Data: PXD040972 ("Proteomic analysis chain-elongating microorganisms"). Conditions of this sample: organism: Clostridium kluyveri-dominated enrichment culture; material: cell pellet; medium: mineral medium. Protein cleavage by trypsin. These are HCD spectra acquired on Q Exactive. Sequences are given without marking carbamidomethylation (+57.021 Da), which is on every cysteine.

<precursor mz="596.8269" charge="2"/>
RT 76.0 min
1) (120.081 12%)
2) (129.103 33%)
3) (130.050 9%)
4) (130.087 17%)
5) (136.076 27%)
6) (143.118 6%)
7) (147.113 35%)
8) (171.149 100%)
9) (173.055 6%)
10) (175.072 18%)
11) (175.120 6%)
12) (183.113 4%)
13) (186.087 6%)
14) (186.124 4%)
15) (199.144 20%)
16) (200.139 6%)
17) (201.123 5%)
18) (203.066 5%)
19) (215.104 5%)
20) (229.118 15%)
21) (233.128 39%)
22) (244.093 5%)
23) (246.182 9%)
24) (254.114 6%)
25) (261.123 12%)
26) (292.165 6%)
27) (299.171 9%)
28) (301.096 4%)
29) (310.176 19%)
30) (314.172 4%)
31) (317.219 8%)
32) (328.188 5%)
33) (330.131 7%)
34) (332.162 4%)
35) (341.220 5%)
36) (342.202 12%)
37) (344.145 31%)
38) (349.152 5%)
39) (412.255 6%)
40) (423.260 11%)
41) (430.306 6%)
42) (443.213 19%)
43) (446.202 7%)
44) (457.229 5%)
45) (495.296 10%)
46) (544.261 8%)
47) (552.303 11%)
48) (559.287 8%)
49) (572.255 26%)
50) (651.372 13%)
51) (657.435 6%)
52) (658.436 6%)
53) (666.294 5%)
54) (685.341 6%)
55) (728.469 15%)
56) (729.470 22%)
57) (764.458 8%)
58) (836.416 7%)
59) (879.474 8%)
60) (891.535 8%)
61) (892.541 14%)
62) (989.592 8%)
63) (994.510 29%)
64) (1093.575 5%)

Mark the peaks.
129.103: y1-18
130.087: y1-17
136.076: imm Y
147.113: y1
171.149: a2
199.144: b2
292.165: y2-18
310.176: y2
314.172: b3
328.188: DIV internal
330.131: VDD internal
342.202: IVE internal
344.145: DDI internal
423.260: y3
443.213: VDDI internal
457.229: DIVE internal
552.303: y4
651.372: y5
764.458: y6
994.510: y8
1093.575: y9

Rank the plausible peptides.
1) VVDDIVEIYK (high)

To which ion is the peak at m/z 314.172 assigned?
It is b3 at m/z 314.172: the first 3 residues (VVD), charge 1+.

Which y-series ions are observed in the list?
y1, y2, y3, y4, y5, y6, y8 and y9.

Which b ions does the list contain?
b2 and b3.